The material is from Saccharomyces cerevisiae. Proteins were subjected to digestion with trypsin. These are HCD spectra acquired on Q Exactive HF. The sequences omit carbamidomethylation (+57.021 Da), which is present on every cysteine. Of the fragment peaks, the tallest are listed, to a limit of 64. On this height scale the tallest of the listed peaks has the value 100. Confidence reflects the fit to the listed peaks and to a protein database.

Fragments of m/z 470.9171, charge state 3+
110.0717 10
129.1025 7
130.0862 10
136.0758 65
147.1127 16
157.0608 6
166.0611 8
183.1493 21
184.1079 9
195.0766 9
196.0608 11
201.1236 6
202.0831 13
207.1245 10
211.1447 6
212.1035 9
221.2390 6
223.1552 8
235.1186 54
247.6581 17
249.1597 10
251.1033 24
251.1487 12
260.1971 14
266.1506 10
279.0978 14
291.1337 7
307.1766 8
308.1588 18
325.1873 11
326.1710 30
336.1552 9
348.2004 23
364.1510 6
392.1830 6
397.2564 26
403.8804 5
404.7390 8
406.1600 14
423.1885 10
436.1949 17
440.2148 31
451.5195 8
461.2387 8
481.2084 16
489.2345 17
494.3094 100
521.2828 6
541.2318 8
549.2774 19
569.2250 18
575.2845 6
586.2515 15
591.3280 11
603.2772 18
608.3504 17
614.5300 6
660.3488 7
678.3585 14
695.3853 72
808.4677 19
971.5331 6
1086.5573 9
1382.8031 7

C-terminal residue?
Lysine (K)

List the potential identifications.
1. NPIDYLSNPHIK (99%)

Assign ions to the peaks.
110.07 imm(H)
129.10 y1-H2O
130.09 y1-NH3
136.08 imm(Y)
147.11 y1
183.15 internal-PI-CO
184.11 a2
195.08 b2-NH3
201.12 internal-LS
202.08 internal-SN
207.12 internal-PH-CO
211.14 internal-PI
212.10 b2
223.16 internal-HI-CO
235.12 internal-PH
247.66 y4^2
251.10 internal-DY-CO
251.15 internal-HI
260.20 y2
279.10 internal-DY
307.18 b3-H2O
308.16 b3-NH3
325.19 b3
326.17 internal-PID
348.20 internal-PHI
392.18 internal-IDY
397.26 y3
404.74 y7^2
423.19 b4-NH3
436.19 internal-SNPH
440.21 b4
489.23 internal-PIDY
494.31 y4
575.28 a5
586.25 b5-NH3
591.33 y5-NH3
603.28 b5
608.35 y5
678.36 y6-NH3
695.39 y6
808.47 y7
971.53 y8
1086.56 y9

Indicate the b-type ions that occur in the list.
b2, b3, b4 and b5.

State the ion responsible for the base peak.
m/z 494.3094 is y4: the last 4 residues (PHIK), charge 1+.

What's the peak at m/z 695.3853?
The ion at m/z 695.3853 is y6, corresponding to the last 6 residues (SNPHIK), charge 1+.

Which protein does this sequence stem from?
Histone demethylase JHD2 (JHD2, P47156), residues 16 to 27.